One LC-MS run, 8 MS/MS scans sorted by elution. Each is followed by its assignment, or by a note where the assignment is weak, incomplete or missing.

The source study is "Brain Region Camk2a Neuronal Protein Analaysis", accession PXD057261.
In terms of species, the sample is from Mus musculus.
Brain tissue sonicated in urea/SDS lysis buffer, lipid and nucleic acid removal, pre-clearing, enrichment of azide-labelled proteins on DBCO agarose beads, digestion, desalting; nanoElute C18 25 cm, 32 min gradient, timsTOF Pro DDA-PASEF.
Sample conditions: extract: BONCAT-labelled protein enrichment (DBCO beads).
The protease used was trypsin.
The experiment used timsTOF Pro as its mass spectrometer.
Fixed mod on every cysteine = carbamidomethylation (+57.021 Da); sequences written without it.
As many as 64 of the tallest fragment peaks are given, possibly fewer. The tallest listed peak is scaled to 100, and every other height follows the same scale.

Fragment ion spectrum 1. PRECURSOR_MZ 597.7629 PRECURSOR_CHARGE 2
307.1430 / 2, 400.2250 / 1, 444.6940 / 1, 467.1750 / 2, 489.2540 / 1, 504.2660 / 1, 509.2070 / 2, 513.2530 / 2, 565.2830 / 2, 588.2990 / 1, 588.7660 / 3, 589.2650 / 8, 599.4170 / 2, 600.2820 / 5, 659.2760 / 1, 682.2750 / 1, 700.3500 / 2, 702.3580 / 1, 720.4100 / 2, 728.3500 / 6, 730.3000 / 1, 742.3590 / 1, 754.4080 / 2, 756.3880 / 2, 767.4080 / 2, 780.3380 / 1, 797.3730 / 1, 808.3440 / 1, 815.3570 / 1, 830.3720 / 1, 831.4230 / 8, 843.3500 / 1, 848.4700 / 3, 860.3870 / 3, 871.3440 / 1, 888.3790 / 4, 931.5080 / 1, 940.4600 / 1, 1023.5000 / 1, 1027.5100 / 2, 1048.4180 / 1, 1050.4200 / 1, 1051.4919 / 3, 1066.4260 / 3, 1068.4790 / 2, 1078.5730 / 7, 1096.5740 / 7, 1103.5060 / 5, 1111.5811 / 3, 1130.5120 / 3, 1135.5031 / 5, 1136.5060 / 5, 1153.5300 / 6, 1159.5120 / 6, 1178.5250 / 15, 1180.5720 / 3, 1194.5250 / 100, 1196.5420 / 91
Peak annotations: 307.1430 is y2 +CK, 467.1750 is y3 +C, 682.2750 is y5 +SQ, 513.2530 is b4, 600.2820 is b5 +S, 728.3500 is b6 +Q, 888.3790 is b7 +C, 444.6940 is b7(2+), 1048.4180 is b8 +C, 871.3440 is b7-NH3, 700.3500 is a6, 860.3870 is a7, 588.7660 is p-H2O(2+)
Plausible peptides:
1. RPVCSQCCK: 0.90
Calculated mass: 1193.5104 Da
Backbone bonds with an ion: 5 of 8
Protein's organism: Mus musculus
Measured neutral mass: 1193.511 Da
Residues the ladder does not order: R1-C4

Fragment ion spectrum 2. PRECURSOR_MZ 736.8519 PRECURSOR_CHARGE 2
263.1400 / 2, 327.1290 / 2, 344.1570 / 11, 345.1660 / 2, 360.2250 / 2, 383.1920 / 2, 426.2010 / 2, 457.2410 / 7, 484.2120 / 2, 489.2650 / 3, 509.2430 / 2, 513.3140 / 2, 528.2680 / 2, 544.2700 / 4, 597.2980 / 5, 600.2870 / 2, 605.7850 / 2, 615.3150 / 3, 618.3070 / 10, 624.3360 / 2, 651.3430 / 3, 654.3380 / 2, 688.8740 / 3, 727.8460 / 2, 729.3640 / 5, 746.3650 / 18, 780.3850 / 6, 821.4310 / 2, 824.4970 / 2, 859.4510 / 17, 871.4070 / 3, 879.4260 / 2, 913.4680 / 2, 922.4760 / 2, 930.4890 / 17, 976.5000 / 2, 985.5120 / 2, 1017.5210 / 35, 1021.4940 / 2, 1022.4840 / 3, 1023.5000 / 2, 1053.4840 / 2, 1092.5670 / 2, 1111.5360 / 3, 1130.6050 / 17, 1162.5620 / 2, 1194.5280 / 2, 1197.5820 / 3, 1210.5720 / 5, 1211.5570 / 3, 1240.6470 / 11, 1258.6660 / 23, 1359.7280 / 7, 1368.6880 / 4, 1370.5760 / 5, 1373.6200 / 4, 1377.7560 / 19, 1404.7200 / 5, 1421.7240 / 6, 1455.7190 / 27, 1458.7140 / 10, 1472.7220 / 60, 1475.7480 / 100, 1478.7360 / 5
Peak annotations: 651.3430 is y5, 780.3850 is y6 +E, 1022.4840 is y8 +NQ, 1210.5720 is y10 +TS, 605.7850 is y10(2+), 1373.6200 is y11 +Y, 263.1400 is b2 +VY, 727.8460 is p-H2O(2+)
Plausible peptides:
1. VYTSNQEFETVR: 0.90
Calculated mass: 1471.6943 Da
Backbone bonds with an ion: 5 of 11
Protein's organism: Mus musculus
Measured neutral mass: 1471.689 Da
Residues the ladder does not order: T3-S4, N5-Q6, F8-R12
Likely also present: SQQLSALQEENVK (2+), giving 344.1570 is b3, 360.2250 is y3, 457.2410 is b4, 489.2650 is y4, 544.2700 is b5, 618.3070 is y5, 746.3650 is y6, 859.4510 is y7, 930.4890 is y8, 1017.5210 is y9, 1130.6050 is y10, 1258.6660 is y11

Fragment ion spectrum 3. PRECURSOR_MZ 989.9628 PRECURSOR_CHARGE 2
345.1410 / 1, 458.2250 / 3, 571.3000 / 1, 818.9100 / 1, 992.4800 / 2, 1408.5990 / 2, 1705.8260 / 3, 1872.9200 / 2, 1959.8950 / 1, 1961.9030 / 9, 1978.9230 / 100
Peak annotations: 1408.5990 is y12, 1705.8260 is y15 +AII, 345.1410 is b4, 458.2250 is b5 +I, 571.3000 is b6 +I, 1978.9230 is p
Plausible peptides:
1. SGEAIIANANYHDTSPYR: 0.60
Measured neutral mass: 1977.911 Da

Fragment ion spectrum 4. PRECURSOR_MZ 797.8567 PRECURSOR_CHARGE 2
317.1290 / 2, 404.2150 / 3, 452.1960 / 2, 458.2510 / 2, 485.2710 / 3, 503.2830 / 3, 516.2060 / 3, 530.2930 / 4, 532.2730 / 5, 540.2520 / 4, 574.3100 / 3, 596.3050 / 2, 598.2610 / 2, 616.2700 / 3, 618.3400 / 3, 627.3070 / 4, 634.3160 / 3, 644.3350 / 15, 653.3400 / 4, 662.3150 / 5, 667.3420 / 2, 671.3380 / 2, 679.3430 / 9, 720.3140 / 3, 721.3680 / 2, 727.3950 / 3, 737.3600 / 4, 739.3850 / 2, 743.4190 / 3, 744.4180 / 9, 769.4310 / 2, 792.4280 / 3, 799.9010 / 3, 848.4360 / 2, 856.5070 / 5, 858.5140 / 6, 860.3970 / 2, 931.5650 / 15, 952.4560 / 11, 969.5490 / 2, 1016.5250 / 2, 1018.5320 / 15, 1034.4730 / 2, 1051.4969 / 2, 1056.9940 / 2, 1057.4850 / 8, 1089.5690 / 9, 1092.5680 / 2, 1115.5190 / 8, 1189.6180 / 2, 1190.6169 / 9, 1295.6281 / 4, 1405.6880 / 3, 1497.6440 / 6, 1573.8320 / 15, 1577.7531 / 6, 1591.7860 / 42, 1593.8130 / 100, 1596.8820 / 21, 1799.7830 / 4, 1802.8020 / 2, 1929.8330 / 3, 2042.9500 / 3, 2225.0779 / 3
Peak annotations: 404.2150 is y3 +QEK, 532.2730 is y4 +Q, 679.3430 is y5 +F, 792.4280 is y6 +L, 952.4560 is y7 +C, 1115.5190 is y8 +Y, 317.1290 is b3 +VGC, 662.3150 is y5-NH3
Plausible peptides:
1. VGCYYCLFQQEK: 0.90
Calculated mass: 1593.6956 Da
Backbone bonds with an ion: 7 of 11
Measured neutral mass: 1593.699 Da
Residues the ladder does not order: V1-C3, Q10-K12

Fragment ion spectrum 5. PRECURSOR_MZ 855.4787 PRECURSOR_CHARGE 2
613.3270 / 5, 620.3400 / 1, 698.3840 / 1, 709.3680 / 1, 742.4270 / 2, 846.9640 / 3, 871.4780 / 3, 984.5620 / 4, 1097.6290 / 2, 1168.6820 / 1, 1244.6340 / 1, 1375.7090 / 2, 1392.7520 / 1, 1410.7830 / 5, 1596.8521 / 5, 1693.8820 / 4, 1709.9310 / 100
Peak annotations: 742.4270 is y6, 871.4780 is y7 +E, 984.5620 is y8 +L, 1097.6290 is y9 +L, 1168.6820 is y10 +A, 1410.7830 is y12 +QN, 1596.8521 is y13 +W, 1392.7520 is y12-H2O, 709.3680 is b6-NH3, 846.9640 is p-NH3(2+)
Plausible peptides:
1. LWQNALLEKPLCPK: 0.99
Calculated mass: 1708.9334 Da
Backbone bonds with an ion: 7 of 13
Protein's organism: Mus musculus
Measured neutral mass: 1708.943 Da
Residues the ladder does not order: Q3-N4, K9-K14

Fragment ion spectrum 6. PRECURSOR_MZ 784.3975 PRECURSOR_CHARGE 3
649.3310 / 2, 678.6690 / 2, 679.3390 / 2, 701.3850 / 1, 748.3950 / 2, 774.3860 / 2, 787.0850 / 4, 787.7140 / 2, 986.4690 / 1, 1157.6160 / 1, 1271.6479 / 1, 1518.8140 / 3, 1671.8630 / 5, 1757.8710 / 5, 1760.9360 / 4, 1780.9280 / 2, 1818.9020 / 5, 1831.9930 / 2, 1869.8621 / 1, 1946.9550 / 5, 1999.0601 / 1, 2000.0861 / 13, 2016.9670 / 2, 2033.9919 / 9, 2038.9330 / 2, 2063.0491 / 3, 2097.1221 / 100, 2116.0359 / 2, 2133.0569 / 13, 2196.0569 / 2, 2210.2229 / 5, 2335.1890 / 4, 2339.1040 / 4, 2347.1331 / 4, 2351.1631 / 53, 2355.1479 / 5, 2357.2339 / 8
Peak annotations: 649.3310 is y6, 748.3950 is y7 +V, 1271.6479 is y12, 1671.8630 is y16, 1818.9020 is y17 +M[Oxidation], 1946.9550 is y18 +Q, 2033.9919 is y19 +S, 678.6690 is y19(3+), 2133.0569 is y20 +V, 2016.9670 is y19-NH3, 2116.0359 is y20-NH3, 2351.1631 is p
Plausible peptides:
1. FAVSQM[Oxidation]SSLLDSAHLVASSTQR: 0.90
Calculated mass: 2350.1587 Da
Backbone bonds with an ion: 8 of 21
Protein's organism: Mus musculus
Measured neutral mass: 2350.171 Da
Residues the ladder does not order: F1-A2, S7-L10, D11-L15, A17-R22

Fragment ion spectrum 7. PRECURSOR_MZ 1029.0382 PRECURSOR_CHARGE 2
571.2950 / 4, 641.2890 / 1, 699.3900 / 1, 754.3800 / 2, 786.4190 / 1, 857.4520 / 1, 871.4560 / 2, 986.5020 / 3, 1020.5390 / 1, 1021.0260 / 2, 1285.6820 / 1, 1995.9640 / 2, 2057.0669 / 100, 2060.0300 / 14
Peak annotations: 571.2950 is y5, 699.3900 is y6 +K, 786.4190 is y7 +S, 857.4520 is y8 +A, 986.5020 is y9 +E, 1285.6820 is y12 +VTV, 871.4560 is b8, 641.2890 is b6-H2O, 754.3800 is b7-H2O, 2057.0669 is p
Plausible peptides:
1. [Gln->pyro-Glu]-QPLYSSIVTVEASKPNGQR: 0.90
Calculated mass: 2056.0589 Da
Backbone bonds with an ion: 7 of 18
Protein's organism: Mus musculus
Measured neutral mass: 2056.062 Da
Residues the ladder does not order: Q1-I7, T9-V10, P15-R19

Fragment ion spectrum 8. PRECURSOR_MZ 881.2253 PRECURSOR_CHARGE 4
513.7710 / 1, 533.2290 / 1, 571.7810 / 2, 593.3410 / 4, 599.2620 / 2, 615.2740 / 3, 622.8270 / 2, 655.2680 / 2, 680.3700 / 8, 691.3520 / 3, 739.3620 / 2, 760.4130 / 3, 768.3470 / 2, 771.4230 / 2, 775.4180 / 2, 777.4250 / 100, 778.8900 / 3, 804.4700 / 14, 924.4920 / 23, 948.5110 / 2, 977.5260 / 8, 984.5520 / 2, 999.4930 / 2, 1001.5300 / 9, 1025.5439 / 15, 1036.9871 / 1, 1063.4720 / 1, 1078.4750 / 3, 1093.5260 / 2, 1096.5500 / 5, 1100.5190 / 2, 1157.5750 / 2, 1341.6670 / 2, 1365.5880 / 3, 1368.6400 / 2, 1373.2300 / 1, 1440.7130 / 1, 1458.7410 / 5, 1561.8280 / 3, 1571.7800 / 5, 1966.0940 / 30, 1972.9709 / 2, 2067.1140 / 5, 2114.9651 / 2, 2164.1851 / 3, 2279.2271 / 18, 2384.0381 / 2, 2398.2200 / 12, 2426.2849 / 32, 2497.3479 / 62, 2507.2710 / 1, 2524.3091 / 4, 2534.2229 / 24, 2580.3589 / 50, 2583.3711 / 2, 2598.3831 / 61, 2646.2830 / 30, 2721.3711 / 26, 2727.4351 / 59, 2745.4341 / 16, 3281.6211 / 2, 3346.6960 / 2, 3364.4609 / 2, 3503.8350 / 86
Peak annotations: 593.3410 is y5, 680.3700 is y6 +S, 777.4250 is y7 +P, 924.4920 is y8 +F, 1025.5439 is y9 +T, 778.8900 is y14(2+), 1966.0940 is b18, 2164.1851 is b20 +PT, 2279.2271 is b21 +D, 760.4130 is b21(3+), 2426.2849 is b22 +F, 2497.3479 is b23 +A, 2598.3831 is b24 +T, 2745.4341 is b25 +F, 1373.2300 is b25(2+), 1341.6670 is y12-NH3, 2580.3589 is b24-H2O, 2727.4351 is b25-H2O
Plausible peptides:
1. LKDEVLKETVTQRPGATVPTDFATFPSSAFLR: 0.90
Calculated mass: 3520.8566 Da
Backbone bonds with an ion: 9 of 31
Protein's organism: Mus musculus
Measured neutral mass: 3520.872 Da
Residues the ladder does not order: L1-V18, P19-T20, S28-R32